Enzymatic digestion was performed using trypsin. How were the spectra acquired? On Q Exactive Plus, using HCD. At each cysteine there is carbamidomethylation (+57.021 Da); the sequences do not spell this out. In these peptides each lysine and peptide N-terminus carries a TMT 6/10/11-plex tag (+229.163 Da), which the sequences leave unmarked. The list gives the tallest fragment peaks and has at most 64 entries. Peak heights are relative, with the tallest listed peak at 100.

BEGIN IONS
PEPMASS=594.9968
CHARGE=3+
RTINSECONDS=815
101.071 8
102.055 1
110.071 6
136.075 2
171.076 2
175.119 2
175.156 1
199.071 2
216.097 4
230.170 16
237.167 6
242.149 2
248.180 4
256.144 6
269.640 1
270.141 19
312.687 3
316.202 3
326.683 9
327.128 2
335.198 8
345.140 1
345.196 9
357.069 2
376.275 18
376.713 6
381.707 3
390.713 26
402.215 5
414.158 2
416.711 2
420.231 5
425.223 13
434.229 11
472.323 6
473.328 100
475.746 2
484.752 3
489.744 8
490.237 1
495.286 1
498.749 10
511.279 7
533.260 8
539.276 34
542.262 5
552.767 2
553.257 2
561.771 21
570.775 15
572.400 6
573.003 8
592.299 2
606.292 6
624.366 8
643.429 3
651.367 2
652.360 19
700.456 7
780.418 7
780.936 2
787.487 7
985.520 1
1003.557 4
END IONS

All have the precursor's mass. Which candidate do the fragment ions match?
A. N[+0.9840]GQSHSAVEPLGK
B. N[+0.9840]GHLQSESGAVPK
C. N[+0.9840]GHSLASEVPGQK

Option B.

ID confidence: high
Peak assignments: 473.328: y2; 539.276: b3; 390.713: b5++; 561.771: b9-H2O++; 652.360: b4; 270.141: b3++; 376.275: y1; 230.170: tag ion; 570.775: b9++; 425.223: b6-H2O++; 434.229: b6++; 498.749: b7++; 345.196: b1; 326.683: b4++; 489.744: b7-H2O++; 624.366: a4; 101.071: imm. Q; 533.260: b8-H2O++; 780.418: b5; 787.487: y6; 511.279: a3; 700.456: y5; 110.071: imm. H; 606.292: b10++; 237.167: y2++; 572.400: y3; 542.262: b8++; 402.215: b2; 1003.557: y8; 216.097: internal QS; 381.707: b5-H2O++; 643.429: y4; 327.128: internal QSE-H2O; 242.149: internal LQ; 345.140: internal QSE; 102.055: imm. E; 490.237: b7-NH3++